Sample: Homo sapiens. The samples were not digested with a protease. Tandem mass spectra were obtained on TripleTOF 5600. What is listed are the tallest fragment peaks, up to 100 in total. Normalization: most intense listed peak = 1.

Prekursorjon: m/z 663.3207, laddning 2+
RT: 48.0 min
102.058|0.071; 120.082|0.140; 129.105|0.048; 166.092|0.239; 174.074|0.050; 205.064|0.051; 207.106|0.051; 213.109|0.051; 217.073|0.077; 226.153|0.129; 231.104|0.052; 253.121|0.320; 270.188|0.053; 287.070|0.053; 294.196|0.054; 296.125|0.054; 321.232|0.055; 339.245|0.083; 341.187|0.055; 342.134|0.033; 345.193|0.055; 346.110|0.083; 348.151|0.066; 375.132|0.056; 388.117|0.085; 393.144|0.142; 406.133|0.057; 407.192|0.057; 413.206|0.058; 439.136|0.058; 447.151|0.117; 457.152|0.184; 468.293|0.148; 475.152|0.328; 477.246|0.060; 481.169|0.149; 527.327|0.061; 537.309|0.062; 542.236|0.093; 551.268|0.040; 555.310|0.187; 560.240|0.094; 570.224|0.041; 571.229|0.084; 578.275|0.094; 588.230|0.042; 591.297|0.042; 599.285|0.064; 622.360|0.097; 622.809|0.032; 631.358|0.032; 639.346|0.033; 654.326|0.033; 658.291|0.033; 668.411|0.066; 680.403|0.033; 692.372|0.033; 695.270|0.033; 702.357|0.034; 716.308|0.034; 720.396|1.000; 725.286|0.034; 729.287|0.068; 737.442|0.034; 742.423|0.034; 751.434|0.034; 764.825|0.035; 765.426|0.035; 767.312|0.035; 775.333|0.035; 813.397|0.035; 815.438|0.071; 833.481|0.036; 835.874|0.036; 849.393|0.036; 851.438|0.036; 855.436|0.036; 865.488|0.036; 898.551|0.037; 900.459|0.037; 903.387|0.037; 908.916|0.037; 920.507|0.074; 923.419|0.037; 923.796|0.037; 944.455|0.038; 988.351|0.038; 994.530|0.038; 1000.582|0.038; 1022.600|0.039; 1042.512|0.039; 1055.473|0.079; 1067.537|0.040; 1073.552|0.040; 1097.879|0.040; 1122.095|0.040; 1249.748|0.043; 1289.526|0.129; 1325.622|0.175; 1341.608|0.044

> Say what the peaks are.
253.121 y2; 720.396 y6; 833.481 y7; 920.507 y8; 1067.537 y9; 406.133 b3; 342.134 b3-CH4SO; 388.117 b3-H2O; 475.152 b4-H2O; 588.230 b5-H2O; 813.397 b7-H2O; 407.192 b7-H2O++; 654.326 precursor-H2O++; 120.082 immonium F

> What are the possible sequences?
- EEM(+15.99)SLPKLESF (0.99)

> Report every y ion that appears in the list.
y2, y6, y7, y8 and y9.

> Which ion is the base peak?
Peak m/z 720.396 -> y6: the last 6 residues (PKLESF), charge 1+.

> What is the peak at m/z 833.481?
The signal at m/z 833.481 corresponds to y7, namely the last 7 residues (LPKLESF), charge 1+.